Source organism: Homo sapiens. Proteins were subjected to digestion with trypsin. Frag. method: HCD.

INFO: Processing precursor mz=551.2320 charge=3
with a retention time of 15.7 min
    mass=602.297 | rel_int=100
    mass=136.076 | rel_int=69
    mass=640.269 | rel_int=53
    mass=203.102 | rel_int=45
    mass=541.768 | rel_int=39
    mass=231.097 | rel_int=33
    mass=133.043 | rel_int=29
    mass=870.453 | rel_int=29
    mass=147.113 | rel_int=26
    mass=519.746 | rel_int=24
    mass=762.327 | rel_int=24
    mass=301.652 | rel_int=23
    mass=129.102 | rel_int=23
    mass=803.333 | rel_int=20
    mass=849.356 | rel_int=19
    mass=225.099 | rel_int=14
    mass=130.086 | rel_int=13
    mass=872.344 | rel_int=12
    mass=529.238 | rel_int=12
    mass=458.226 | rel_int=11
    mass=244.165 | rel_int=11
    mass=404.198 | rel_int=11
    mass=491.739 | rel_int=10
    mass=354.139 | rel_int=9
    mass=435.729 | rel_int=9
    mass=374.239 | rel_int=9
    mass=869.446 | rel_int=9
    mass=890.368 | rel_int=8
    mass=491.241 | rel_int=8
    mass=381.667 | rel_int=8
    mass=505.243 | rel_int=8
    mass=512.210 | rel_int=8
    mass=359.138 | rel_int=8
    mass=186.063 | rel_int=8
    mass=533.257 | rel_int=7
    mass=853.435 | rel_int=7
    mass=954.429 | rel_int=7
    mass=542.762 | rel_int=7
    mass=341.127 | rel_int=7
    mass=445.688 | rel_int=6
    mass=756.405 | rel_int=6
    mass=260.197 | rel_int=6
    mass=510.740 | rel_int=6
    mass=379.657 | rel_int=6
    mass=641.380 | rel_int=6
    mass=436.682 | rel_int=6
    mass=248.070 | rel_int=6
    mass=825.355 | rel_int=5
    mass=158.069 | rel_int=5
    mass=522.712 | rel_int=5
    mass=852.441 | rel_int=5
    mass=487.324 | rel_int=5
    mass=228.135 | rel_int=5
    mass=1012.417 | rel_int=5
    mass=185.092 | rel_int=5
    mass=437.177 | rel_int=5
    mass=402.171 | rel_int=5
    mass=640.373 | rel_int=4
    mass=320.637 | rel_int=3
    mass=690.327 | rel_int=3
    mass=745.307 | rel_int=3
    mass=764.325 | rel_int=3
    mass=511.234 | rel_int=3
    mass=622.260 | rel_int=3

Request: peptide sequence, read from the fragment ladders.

Precursor: m/z 551.2320; charge: 3+; neutral mass: 1650.674 Da.

y-ion ladder, read starting at the C-terminus, from H2O plus a proton (19.018):
y1 147.113: +128.095 = K
y2 244.165: +97.052 = P
y3 404.198: +160.033 = C(+57.02)
y4 505.243: +101.045 = T
y5 602.297: +97.054 = P
y6 762.327: +160.030 = C(+57.02)
y7 849.356: +87.029 = S
y8 1012.417: +163.061 = Y
Taking the last y ion from MH+ leaves 639.26 = an unassigned stretch

For the b series, read from the N-terminus and start from a proton (1.007):
b2 225.099: +224.092 = maybe H + S; order not shown
b3 354.139: +129.040 = E
b5 512.210: +158.071 = maybe A + S, or G + T; order not shown
b6 640.269: +128.059 = Q
b7 803.333: +163.064 = Y
b8 890.368: +87.035 = S

Putting the steps together: <gap 224.092>E<gap 158.071>QYSC[Carbamidomethyl]PTC[Carbamidomethyl]PK. This is not a full sequence.

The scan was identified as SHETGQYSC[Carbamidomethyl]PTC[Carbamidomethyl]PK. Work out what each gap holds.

Gap 224.092 -> SH (224.091)
Gap 158.071 -> TG (158.069)
The whole peptide comes to 1650.677 Da, against 1650.674 measured.

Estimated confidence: very strong, 99%
Labelled peaks: y1-H2O (129.10), y1-NH3 (130.09), C(cam) immonium (133.04), Y immonium (136.08), y1 (147.11), ET-CO internal (203.10), b2 (225.10), ET internal (231.10), y2 (244.17), SC[Carbamidomethyl] internal (248.07), y5²⁺ (301.65), b6²⁺ (320.64), C[Carbamidomethyl]PT-H2O internal (341.13), b3 (354.14), C[Carbamidomethyl]PT internal (359.14), y6²⁺ (381.67), b7²⁺ (402.17), y3 (404.20), b8-H2O²⁺ (436.68), b4-H2O (437.18), b8²⁺ (445.69), y4 (505.24), b5 (512.21), y5 (602.30), b6-H2O (622.26), b6 (640.27), y6-NH3 (745.31), y6 (762.33), b7 (803.33), y7 (849.36), b8-H2O (872.34), b8 (890.37), y8 (1012.42)